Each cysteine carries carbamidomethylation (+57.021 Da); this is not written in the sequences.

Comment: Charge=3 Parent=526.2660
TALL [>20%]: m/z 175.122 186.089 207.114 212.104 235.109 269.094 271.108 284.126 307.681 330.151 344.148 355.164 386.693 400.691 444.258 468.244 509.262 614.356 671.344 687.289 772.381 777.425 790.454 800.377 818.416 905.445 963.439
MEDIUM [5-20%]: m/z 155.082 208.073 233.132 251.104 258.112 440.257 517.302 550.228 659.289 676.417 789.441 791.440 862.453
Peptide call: YDRDHLYPGEAIK
Certainty: 99%
PTMs: none
Chemical formula: C71H105N19O22
Precursor mass error: +5.1 ppm
Intensity explained: 47%
Backbone bonds with an ion: 5 of 12
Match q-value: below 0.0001
Precursor neutral mass: 1575.776 Da
Order not fixed by the main ion series: Y1-D4, G9-K13
Ion assignments: 517.302 y5 | 614.356 y6 | 307.681 y6^2 | 777.425 y7 | 550.228 b4 | 687.289 b5 | 344.148 b5^2 | 800.377 b6 | 400.691 b6^2 | 963.439 b7 | 251.104 a2 | 772.381 a6 | 258.112 internal GEA | 284.126 internal PGE | 355.164 internal PGEA

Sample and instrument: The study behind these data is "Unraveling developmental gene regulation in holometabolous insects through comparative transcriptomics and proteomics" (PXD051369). This sample is of Bombyx mori origin. Recorded for this sample: material: whole animal; time: egg, freshly laid (white); stage: egg. The protease here was trypsin. Mass spectrometer Orbitrap Exploris 480, fragmentation HCD.